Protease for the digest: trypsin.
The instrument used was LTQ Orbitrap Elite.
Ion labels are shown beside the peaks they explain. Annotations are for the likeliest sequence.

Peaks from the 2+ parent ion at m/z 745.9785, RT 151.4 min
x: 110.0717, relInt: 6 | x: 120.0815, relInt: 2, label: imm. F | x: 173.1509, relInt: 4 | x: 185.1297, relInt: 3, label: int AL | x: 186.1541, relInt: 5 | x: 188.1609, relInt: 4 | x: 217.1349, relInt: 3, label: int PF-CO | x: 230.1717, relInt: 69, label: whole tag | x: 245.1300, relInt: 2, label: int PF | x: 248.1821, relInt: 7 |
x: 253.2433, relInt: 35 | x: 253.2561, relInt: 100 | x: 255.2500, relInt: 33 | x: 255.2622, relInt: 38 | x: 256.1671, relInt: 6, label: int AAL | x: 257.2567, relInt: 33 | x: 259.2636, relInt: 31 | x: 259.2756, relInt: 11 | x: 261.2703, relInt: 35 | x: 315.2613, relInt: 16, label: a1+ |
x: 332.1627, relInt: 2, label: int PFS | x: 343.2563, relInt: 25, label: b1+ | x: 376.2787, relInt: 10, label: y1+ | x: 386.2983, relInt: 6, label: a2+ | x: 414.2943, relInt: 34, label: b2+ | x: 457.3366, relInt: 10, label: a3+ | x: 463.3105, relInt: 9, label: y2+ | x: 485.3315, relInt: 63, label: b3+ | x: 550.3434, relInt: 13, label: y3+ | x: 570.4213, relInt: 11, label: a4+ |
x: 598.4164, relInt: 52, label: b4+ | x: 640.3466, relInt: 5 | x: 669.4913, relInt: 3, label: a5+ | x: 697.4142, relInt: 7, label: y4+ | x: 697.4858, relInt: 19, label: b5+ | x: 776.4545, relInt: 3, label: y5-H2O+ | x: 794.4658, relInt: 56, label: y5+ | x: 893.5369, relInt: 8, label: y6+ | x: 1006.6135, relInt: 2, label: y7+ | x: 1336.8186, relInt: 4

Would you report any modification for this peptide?
Yes. To report: a TMT 6/10/11-plex tag on the N-terminus and a TMT 6/10/11-plex tag on K10.

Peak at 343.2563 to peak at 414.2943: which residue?
Taking the difference yields 71.0380, in agreement with alanine (A), residue mass 71.0371.

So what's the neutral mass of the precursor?
Neutral mass: 1489.942 Da; formula: (m/z − 1.00728) × 2.

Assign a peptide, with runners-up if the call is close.
[+229.1629]-LAALVPFSSK[+229.1629]
Certainty: 99%

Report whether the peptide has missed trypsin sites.
No missed cleavages.